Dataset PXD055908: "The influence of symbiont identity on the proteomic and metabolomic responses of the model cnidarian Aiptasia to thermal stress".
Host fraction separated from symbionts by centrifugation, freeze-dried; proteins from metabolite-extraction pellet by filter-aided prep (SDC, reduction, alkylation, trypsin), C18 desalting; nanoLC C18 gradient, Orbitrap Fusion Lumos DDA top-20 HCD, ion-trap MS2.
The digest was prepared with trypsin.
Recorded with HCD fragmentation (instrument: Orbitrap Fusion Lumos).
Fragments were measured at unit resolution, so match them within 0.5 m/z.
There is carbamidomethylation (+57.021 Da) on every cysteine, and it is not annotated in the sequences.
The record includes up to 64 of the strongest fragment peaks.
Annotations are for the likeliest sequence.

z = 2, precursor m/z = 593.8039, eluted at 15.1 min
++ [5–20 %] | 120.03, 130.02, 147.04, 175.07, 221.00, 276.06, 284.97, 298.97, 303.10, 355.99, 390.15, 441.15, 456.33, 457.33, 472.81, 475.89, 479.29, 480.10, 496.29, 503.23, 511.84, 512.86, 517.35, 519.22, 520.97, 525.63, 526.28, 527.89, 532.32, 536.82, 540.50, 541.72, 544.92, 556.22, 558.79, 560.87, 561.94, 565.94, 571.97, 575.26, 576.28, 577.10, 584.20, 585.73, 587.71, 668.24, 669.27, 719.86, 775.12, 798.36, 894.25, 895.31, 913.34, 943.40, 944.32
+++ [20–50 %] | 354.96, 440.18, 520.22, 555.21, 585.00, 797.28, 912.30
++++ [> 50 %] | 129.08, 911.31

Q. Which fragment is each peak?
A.
  175.07 y1 +R
  303.10 y2 +Q
  440.18 y3 +H
  555.21 y4 +D
  668.24 y5 +I
  797.28 y6 +E
  911.31 y7 +N
  456.33 y7^2+
  520.22 y8^2+ +K
  276.06 b2 +FK
  390.15 b3 +N
  519.22 b4 +E
  284.97 y2-H2O
  585.00 p-H2O^2+
  441.15 y3 isotope
  556.22 y4 isotope
  798.36 y6 isotope
  912.30 y7 isotope

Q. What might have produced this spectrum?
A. FKNEIDHQR
Estimated probability: 99%
Other candidates: none in contention

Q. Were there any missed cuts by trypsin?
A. 1 altogether: after K2.

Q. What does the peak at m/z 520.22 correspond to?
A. The peak at m/z 520.22 is y8^2+: the last 8 residues (KNEIDHQR), charge 2+.

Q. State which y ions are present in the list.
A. y1, y2, y3, y4, y5, y6, y7 and y8.

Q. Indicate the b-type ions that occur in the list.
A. b2, b3 and b4.